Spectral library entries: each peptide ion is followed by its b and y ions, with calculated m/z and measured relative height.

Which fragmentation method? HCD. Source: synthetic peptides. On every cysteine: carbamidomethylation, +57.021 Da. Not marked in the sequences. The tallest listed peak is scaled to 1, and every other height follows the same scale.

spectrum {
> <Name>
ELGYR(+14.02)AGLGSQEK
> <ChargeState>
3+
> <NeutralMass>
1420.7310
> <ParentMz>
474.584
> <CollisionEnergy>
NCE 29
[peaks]
147.113, 0.05 [y1+]
243.134, 0.02 [b2+]
276.155, 0.05 [y2+]
331.179, 0.01 [y6++]
480.267, 0.14 [y9++]
491.246, 0.06 [y4+]
548.267, 0.38 [y5+]
561.799, 0.09 [y10++]
590.309, 1.00 [y11++]
646.852, 0.06 [y12++]
661.352, 0.06 [y6+]
718.373, 0.06 [y7+]
789.410, 0.03 [y8+]
}

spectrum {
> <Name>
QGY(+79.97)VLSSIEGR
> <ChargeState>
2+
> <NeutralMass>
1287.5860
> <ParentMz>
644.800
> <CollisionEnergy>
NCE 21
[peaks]
175.119, 0.03 [y1+]
186.087, 0.03 [b2+]
232.140, 0.21 [y2+]
361.183, 0.28 [y3+]
429.117, 0.07 [b3+]
474.267, 0.17 [y4+]
528.185, 0.07 [b4+]
552.260, 0.04 [y9++]
561.299, 0.45 [y5+]
580.771, 0.02 [y10++]
641.269, 0.13 [b5+]
648.331, 1.00 [y6+]
728.302, 0.03 [b6+]
761.415, 0.40 [y7+]
860.484, 0.16 [y8+]
928.418, 0.02 [b8+]
1057.460, 0.03 [b9+]
1103.513, 0.04 [y9+]
1160.535, 0.03 [y10+]
}

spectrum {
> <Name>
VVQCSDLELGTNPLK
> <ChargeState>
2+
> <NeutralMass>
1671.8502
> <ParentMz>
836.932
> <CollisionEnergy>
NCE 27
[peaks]
147.113, 0.12 [y1+]
199.144, 0.38 [b2+]
260.197, 0.02 [y2+]
327.203, 0.44 [b3+]
357.250, 0.35 [y3+]
471.293, 0.19 [y4+]
487.233, 0.11 [b4+]
572.340, 0.11 [y5+]
574.265, 0.04 [b5+]
629.362, 0.76 [y6+]
673.835, 0.04 [y12++]
689.292, 0.12 [b6+]
737.864, 0.68 [y13++]
742.446, 0.58 [y7+]
787.398, 0.10 [y14++]
802.376, 0.06 [b7+]
871.488, 0.54 [y8+]
931.419, 0.12 [b8+]
984.572, 0.29 [y9+]
1044.503, 0.07 [b9+]
1099.599, 0.35 [y10+]
1186.631, 0.70 [y11+]
1202.572, 0.01 [b11+]
1346.662, 1.00 [y12+]
1474.721, 0.29 [y13+]
}